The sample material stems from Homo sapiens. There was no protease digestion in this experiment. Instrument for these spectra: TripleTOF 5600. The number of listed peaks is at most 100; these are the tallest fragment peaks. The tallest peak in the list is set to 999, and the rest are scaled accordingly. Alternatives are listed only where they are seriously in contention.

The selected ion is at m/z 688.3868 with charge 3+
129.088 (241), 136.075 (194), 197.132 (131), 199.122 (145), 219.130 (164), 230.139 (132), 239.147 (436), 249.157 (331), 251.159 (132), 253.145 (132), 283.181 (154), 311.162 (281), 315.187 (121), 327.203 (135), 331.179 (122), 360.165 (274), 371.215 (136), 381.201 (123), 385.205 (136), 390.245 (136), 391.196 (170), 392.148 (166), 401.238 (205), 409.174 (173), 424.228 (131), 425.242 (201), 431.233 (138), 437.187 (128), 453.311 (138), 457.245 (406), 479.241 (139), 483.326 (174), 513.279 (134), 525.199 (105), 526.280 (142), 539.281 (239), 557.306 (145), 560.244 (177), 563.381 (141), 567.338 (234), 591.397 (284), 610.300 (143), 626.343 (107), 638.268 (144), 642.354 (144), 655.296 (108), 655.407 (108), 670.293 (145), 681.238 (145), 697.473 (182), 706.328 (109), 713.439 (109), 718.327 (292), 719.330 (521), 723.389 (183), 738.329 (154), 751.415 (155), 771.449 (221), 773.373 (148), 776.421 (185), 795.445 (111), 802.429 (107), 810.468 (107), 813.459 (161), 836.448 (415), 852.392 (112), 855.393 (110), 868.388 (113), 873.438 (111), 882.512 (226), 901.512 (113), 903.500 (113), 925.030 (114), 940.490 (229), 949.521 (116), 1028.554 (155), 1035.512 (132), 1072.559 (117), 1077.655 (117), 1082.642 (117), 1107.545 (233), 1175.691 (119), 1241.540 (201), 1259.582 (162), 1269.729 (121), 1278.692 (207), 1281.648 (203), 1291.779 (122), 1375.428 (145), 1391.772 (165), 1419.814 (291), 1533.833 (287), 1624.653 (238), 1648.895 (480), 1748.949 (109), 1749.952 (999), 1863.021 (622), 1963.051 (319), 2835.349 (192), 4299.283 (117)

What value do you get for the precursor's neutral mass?
Applying (m/z − 1.00728) × 3 yields 2062.139 Da.

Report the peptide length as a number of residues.
The peptide has 19 residues.

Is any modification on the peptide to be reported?
No, there is none to report.

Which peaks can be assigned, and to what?
610.30	y5
626.34	b6-H2O
723.39	y6
836.45	y7
855.39	b9-H2O
873.44	b9
1077.66	y9
1291.78	y11
1419.81	y13
1648.90	y15
1749.95	y16
1863.02	y17

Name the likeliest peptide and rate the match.
  VTITNDGATILKLLEVEHP, probability 98%

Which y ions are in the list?
y5, y6, y7, y9, y11, y13, y15, y16 and y17.

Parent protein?
T-complex protein 1 subunit alpha (TCP1, P17987), residues 52 to 70.